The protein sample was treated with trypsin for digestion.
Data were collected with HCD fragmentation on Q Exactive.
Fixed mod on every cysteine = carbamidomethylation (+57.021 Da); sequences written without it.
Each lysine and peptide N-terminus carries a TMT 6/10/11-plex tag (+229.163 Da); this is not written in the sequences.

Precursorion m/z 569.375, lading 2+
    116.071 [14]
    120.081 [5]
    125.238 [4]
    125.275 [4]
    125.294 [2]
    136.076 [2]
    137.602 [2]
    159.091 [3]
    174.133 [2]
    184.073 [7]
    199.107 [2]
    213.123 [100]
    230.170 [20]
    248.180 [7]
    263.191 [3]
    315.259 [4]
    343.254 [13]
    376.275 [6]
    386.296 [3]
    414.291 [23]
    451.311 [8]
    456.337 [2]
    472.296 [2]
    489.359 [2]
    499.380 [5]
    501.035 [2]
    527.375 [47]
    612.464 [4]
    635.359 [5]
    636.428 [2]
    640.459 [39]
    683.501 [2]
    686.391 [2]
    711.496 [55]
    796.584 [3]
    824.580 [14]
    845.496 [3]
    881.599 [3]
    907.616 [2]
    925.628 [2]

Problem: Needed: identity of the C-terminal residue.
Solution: P, proline.

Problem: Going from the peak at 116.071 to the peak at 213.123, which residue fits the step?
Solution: Measured gap 97.052 versus residue mass 97.053: a match to proline (P).

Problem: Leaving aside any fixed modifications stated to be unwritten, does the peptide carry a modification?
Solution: The answer is no.

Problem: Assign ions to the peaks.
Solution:
y1 +P	116.07
y2 +P	213.12
b1 +L	343.25
b2 +A	414.29
b3 +L	527.38
b4 +I	640.46
b5 +A	711.50
b6 +L	824.58
b7 +T	925.63
b7-H2O	907.62
a1	315.26
a2	386.30
a3	499.38
a4	612.46
a5	683.50
a6	796.58
internal TP	199.11
cleaved tag	230.17

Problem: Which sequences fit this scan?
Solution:
#1 LALIALTPP: 99%

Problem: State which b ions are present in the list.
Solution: b1, b2, b3, b4, b5, b6 and b7.